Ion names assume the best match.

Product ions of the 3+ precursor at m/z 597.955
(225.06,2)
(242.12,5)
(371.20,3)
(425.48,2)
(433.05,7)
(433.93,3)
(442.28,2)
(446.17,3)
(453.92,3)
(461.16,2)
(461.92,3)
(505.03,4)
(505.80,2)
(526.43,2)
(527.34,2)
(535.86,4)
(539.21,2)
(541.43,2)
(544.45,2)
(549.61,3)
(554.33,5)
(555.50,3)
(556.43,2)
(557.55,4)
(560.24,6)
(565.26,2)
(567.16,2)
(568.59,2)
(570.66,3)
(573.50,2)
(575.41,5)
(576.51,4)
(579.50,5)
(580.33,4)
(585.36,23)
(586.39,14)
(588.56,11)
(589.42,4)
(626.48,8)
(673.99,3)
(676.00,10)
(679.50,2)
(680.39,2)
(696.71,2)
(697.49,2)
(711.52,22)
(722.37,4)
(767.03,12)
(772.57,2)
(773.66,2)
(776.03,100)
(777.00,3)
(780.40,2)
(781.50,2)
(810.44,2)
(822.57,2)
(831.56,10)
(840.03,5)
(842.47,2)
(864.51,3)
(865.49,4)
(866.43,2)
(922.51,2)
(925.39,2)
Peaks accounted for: 446.17 (y4); 575.41 (y5); 722.37 (y6); 626.48 (y10²⁺); 676.00 (y11²⁺); 711.52 (y12²⁺); 776.03 (y13²⁺); 840.03 (y14²⁺); 242.12 (b2); 371.20 (b3); 535.86 (b9²⁺); 673.99 (b11²⁺); 767.03 (y13-H2O²⁺)
Leading candidate: LQEAVDREEFEEAAR, almost certain, 99%
PTMs: none; Elemental formula: C75H118N22O29; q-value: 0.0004; Neutral mass: 1790.843 Da

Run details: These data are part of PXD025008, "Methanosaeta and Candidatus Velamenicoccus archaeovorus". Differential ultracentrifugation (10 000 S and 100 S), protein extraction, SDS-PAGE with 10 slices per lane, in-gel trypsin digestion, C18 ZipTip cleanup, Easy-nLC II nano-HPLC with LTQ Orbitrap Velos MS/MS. Peptides were generated by digestion with trypsin. Fragmentation: CID; instrument: LTQ Orbitrap Velos. MS2 resolution: low (0.5 m/z tolerance).